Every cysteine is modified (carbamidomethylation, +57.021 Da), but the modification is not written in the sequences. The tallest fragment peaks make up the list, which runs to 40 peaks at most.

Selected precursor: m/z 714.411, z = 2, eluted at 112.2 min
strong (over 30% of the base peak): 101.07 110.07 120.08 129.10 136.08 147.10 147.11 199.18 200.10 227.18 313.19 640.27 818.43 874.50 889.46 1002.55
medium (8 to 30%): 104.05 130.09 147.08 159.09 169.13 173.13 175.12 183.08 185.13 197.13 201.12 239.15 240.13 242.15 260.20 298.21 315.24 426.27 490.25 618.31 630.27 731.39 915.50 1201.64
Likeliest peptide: LLAQIASLQDDIK (confidence 0.99)
Elemental formula: C63H110N16O21
Calculated mass: 1426.8031 Da
Intensity explained: 64%
Bond coverage: 10 of 12
From protein: Uncharacterized protein (CHLRE_01g040600v5, A0A2K3E7E5)
Residues: 912-924
Taxon: Chlamydomonas reinhardtii
Order not fixed by the main ion series: none
Fragment matches: 199.18 [a2], 227.18 [b2], 129.10 [y1-H2O], 889.46 [y8], 200.10 [int(AQ)], 1002.55 [y9], 818.43 [y7], 313.19 [int(LAQ)], 147.11 [y1], 101.07 [immonium Q], 260.20 [y2], 1201.64 [y11], 426.27 [b4], 298.21 [b3], 185.13 [int(LA)], 130.09 [y1-NH3], 618.31 [y5], 242.15 [int(QI)], 173.13 [int(SL-CO)], 731.39 [y6], 201.12 [int(SL)], 490.25 [y4]

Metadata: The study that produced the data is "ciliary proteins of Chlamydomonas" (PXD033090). Taxon: Chlamydomonas reinhardtii. Sample details: strain: 21gr (CC-1690, mt+); genotype: wild type; material: cilia. Proteolytic enzyme: trypsin. Instrument and fragmentation method: Q Exactive HF, HCD.